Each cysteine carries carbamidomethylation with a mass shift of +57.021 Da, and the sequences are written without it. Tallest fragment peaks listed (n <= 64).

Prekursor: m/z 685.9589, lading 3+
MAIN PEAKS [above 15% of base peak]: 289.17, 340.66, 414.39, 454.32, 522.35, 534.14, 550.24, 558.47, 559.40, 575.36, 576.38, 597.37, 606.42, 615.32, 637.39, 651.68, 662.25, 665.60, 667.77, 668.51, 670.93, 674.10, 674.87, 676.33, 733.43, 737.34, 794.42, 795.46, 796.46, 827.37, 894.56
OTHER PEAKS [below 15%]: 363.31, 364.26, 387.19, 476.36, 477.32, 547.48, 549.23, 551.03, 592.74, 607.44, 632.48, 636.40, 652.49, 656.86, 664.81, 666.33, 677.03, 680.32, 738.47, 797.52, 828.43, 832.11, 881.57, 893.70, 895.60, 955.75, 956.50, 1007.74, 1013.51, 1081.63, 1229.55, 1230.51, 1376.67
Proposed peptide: KEDFSFDGSSEFPECFK, almost certain, 99%
Modified residues: only the fixed ones | Molecular formula: C92H126N20O32S | Calculated monoisotopic mass: 2054.8568 Da | Precursor mass error: -0.9 ppm | Backbone bonds with an ion: 6 of 16 | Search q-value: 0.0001 | Source protein: RNA editing associated helicase 2 (REH2, Q581T1) | Protein positions: 59-75 | Order not shown by the fragments: K1-F6, D7-S9, P13-E14, C15-K17
Fragment assignments: 827.37 y6; 454.32 y3; 615.32 b11++; 606.42 b11-H2O++; 651.68 y11++; 340.66 y5++; 737.34 b13++ or b6-NH3; 414.39 y6++; 522.35 y8++; 828.43 y6 isotope; 1013.51 b9; 1376.67 b12; 956.50 y7; 680.32 y5; 1229.55 b11

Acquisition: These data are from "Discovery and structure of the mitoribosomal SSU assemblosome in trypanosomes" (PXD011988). Sample from Trypanosoma brucei brucei TREU927. Recorded for this sample: strain: TREU927; material: affinity-purified mitoribosomal small subunit assembly intermediate. Digested with trypsin. Spectra were acquired on LTQ Orbitrap Elite. Fragment tolerance: 0.5 m/z.